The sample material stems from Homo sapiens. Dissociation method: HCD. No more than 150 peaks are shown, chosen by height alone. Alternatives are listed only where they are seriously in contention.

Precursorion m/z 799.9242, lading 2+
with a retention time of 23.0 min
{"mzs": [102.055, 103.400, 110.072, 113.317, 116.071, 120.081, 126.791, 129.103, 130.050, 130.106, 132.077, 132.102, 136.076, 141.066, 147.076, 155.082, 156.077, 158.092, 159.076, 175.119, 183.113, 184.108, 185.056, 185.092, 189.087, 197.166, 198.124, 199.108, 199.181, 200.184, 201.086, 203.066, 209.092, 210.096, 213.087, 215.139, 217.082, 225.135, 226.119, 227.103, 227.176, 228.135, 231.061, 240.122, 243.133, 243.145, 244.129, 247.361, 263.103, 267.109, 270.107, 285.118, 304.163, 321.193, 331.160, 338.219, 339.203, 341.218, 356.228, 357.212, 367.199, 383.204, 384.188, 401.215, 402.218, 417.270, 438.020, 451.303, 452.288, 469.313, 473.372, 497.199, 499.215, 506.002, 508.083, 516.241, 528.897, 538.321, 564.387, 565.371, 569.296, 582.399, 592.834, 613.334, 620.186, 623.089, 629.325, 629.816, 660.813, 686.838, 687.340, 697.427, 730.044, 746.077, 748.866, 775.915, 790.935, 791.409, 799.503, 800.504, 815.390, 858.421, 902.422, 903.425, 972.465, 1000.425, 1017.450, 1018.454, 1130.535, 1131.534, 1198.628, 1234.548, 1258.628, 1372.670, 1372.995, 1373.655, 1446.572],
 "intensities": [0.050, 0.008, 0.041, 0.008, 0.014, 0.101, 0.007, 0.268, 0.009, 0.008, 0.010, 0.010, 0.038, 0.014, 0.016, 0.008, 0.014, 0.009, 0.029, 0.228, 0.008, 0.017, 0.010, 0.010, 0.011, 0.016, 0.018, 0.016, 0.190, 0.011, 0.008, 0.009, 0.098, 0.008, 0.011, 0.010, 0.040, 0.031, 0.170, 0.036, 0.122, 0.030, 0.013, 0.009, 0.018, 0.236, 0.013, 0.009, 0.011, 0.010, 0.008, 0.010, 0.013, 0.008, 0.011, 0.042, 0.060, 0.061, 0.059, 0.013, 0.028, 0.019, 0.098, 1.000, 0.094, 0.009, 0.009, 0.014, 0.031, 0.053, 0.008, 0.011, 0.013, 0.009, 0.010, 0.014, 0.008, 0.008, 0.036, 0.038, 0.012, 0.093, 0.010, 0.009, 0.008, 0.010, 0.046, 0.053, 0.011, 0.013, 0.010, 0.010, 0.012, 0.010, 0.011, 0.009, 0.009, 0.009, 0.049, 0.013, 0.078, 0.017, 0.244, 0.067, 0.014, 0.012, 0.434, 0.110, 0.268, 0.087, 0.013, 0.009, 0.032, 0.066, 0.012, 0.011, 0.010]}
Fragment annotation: y1+ at 175.119; y2+ at 304.163; y3+ at 401.215; y4+ at 516.241; y5+ at 629.325; y7+ at 815.390; y8+ at 902.422; y9+ at 1017.450; y10+ at 1130.535; y11+ at 1258.628; y11++ at 629.816; y12+ at 1372.670; y12++ at 686.838; b2+ at 227.176; b3+ at 341.218; b4+ at 469.313; b5+ at 582.399; b6+ at 697.427; b11+ at 1198.628; y1-NH3+ at 158.092; y3-H2O+ at 383.204; y3-NH3+ at 384.188; y4-NH3+ at 499.215; y9-NH3+ at 1000.425; b4-H2O+ at 451.303; b4-NH3+ at 452.288; b5-H2O+ at 564.387; b5-NH3+ at 565.371; a2+ at 199.181; precursor-NH3++ at 791.409; int(DS-H2O) at 185.056; int(DP-CO) at 185.092; int(PE-CO) at 199.108; int(DS) at 203.066; int(PE-H2O) at 209.092; int(DP) at 213.087; int(EL-CO) at 215.139; int(PE) at 227.103; int(LN) at 228.135; int(EL) at 243.133; int(NK) at 243.145; int(LNK) at 356.228; int(KID) at 357.212; immonium E at 102.055; a2+ isotope at 200.184; int(PE-H2O) isotope at 210.096; y3+ isotope at 402.218; y12++ isotope at 687.340; y8+ isotope at 903.425; y9+ isotope at 1018.454; y10+ isotope at 1131.534
What it could be:
1. ILNKIDSGELDPER [high]
Calculated mass: 1597.8312 Da
Error: +1.7 ppm
Share of listed intensity explained: 75%
Cleavages seen: 11 of 13
Neutral mass: 1597.834 Da
Residues whose order the peaks leave open: G8-E9